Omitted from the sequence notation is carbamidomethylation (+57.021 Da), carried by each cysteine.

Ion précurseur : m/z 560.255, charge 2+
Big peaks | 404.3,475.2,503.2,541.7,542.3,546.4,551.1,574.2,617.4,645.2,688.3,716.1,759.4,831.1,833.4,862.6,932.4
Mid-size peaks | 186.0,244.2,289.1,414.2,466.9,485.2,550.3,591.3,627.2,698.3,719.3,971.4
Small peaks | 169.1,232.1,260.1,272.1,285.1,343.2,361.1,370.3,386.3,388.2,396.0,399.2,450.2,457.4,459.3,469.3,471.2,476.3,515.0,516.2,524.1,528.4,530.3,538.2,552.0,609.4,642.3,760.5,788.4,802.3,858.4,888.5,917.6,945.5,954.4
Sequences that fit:
  DSSAAAAAADGGR 0.99
Modified residues: none | Calculated mass: 1118.4952 Da | Explained intensity: 64% | Backbone bonds with an ion: 10 of 12 | Source protein: Major ampullate spidroin 3B variant 3 (MaSp3B3, A0A8X6WIM3) | Position in protein: 376-388 | Organism: Trichonephila clavipes | Precursor neutral mass: 1118.495 Da | Termini: one end was not made by the enzyme | Order not shown by the fragments: D1-S2, S3-A4
Fragment ions: 232.1 (y2), 289.1 (y3), 404.3 (y4), 475.2 (y5), 546.4 (y6), 617.4 (y7), 688.3 (y8), 759.4 (y9), 459.3 (y11 2+), 361.1 (b4), 503.2 (b6), 574.2 (b7), 645.2 (b8), 716.1 (b9), 888.5 (b11), 945.5 (b12), 386.3 (y4-H2O), 528.4 (y6-H2O), 450.2 (y11-H2O 2+), 343.2 (b4-H2O), 414.2 (b5-H2O), 485.2 (b6-H2O), 627.2 (b8-H2O), 698.3 (b9-H2O), 551.1 (p-H2O 2+), 476.3 (y5 iso1), 760.5 (y9 iso1)

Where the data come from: The sample material stems from Trichonephila clavipes. Experimental condition: material: dragline silk. The sample was digested using trypsin. Data were collected on LTQ Orbitrap. MS2 resolution: low (0.5 m/z tolerance).